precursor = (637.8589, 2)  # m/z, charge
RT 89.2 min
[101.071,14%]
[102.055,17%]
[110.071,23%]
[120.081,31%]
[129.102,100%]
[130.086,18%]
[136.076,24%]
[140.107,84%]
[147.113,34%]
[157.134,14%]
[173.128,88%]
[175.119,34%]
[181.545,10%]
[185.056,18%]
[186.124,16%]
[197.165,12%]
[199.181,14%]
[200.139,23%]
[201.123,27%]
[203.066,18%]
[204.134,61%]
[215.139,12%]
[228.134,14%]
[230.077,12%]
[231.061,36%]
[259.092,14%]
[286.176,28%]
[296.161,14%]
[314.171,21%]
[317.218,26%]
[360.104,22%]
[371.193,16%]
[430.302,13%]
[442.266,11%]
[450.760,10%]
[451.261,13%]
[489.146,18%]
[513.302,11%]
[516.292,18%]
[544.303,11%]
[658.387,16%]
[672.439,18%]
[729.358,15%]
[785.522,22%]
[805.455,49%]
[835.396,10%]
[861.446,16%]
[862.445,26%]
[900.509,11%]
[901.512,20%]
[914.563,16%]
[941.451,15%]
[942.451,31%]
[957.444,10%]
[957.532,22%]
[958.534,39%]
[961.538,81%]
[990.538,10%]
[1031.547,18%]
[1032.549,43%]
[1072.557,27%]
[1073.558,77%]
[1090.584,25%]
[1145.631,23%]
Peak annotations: y1 +R at 175.12, y5 at 658.39, y6 +F at 805.46, y8 +GV at 961.54, y9 +E at 1090.58, b2 +K[Propionyl]E at 314.17, b3 +G at 371.19, y9-NH3 at 1073.56, b2-H2O at 296.16, a1 at 157.13, a2 at 286.18, Imm-E at 102.06, Imm-F at 120.08
Proposed peptide: K[Propionyl]EGVFAK[Propionyl]EVR (probable)
Modifications: propionylation on K1 and propionylation on K7
Molecular formula: C58H95N15O17
Matched intensity: 26%
Cleavages seen: 6 of 9
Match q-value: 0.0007
From protein: Fatty acid synthase (FASN, P49327)
Position in protein: 667-676
Residues the ladder does not order: A6-V9

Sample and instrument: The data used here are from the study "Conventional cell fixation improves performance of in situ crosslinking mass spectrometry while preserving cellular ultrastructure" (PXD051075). The study covers Escherichia coli and Homo sapiens. Recorded for this sample: strain: A549; material: cells; treatment: no fixation; dose: 1 mM labeling reagent; time: 30 min labeling; medium: Ham's F-12K with 10% FBS. Proteins were subjected to digestion with trypsin. Fragmentation: HCD; instrument: Orbitrap Eclipse.